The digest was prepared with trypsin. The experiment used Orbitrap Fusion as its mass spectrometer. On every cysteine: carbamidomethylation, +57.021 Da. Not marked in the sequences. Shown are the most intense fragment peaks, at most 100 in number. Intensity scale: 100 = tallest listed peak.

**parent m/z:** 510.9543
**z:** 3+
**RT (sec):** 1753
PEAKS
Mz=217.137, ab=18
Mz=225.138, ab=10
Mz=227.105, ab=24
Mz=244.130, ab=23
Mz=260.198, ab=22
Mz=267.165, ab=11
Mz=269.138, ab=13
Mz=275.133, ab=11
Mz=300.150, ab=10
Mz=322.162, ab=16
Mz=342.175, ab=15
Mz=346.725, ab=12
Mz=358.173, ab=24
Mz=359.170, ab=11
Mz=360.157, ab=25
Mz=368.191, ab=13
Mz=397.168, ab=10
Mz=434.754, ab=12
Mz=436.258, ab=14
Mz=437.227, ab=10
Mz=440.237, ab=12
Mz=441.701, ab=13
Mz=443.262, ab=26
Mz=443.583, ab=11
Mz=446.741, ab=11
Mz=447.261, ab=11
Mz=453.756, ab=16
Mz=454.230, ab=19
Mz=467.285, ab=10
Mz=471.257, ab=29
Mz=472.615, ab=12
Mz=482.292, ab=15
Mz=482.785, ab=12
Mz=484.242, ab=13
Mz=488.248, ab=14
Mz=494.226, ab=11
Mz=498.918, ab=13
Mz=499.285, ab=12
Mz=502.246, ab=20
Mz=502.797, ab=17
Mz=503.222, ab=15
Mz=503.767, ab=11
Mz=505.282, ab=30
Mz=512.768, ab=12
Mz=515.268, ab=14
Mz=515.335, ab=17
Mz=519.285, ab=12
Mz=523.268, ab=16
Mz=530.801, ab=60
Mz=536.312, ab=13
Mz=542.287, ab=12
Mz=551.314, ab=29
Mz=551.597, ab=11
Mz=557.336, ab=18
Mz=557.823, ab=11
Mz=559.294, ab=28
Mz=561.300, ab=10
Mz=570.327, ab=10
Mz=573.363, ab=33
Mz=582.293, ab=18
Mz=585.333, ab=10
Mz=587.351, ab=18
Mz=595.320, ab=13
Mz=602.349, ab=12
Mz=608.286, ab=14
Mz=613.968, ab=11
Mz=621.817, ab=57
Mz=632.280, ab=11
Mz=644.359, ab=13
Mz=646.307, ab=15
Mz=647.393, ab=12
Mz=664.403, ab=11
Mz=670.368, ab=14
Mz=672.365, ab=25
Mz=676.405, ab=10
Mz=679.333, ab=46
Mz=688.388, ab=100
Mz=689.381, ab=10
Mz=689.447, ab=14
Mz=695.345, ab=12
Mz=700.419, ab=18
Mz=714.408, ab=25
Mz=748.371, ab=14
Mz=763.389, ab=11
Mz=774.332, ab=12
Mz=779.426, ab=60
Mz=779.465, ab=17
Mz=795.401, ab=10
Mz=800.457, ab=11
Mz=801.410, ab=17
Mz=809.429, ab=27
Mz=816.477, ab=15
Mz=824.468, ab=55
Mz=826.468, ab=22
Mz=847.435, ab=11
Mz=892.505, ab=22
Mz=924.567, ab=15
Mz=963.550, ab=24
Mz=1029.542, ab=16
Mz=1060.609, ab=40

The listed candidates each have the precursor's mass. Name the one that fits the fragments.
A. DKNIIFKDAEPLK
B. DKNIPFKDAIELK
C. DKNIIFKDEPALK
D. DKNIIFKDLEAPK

Chosen: B (DKNIPFKDAIELK). The number of matched b and y ions is 11 for A, 14 for B, 11 for C and 10 for D.

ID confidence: high
What each peak is:
- y_6, 688.39
- y_9++, 530.80
- y_9, 1060.61
- y_5, 573.36
- p-NH3+++, 505.28
- b_4, 471.26
- a_4, 443.26
- b_2-NH3, 227.11
- b_3, 358.17
- y_8, 963.55
- b_2, 244.13
- y_2, 260.20
- b_4-NH3, 454.23
- y_10++, 587.35
- b_9, 1029.54
- y_7, 816.48
- internal PFKD, 488.25
- b_9++, 515.27
- y_6-H2O, 670.37
- y_11++, 644.36
- y_12+++, 472.62